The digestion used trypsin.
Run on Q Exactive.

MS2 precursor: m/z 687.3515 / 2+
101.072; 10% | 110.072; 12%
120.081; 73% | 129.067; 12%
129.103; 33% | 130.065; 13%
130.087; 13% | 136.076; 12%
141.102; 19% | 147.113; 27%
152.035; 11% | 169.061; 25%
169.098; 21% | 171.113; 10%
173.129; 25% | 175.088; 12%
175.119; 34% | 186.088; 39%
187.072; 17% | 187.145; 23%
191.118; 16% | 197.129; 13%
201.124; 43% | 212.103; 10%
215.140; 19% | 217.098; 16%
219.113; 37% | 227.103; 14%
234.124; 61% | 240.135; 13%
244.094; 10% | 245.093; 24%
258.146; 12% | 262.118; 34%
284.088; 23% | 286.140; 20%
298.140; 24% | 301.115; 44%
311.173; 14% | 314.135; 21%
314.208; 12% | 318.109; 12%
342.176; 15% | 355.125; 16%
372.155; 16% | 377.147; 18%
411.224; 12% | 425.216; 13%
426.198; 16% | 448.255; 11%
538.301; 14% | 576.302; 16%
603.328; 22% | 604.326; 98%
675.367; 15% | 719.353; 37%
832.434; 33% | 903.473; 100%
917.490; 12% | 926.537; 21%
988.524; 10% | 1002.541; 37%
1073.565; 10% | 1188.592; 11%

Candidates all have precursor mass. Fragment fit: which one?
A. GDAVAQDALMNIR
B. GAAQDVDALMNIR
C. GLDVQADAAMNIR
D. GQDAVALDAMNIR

GQDAVALDAMNIR, candidate D. For the b and y ions, the match counts are 3 for A, 3 for B, 5 for C and 11 for D.

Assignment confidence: very likely, 90%
Ion assignments:
101.072  Q immonium
169.061  b2-NH3
175.119  y1
186.088  b2
284.088  b3-NH3
286.140  internal-DAV
301.115  b3
355.125  b4-NH3
372.155  b4
604.326  y5
719.353  y6
832.434  y7
903.473  y8
1002.541  y9
1073.565  y10
1188.592  y11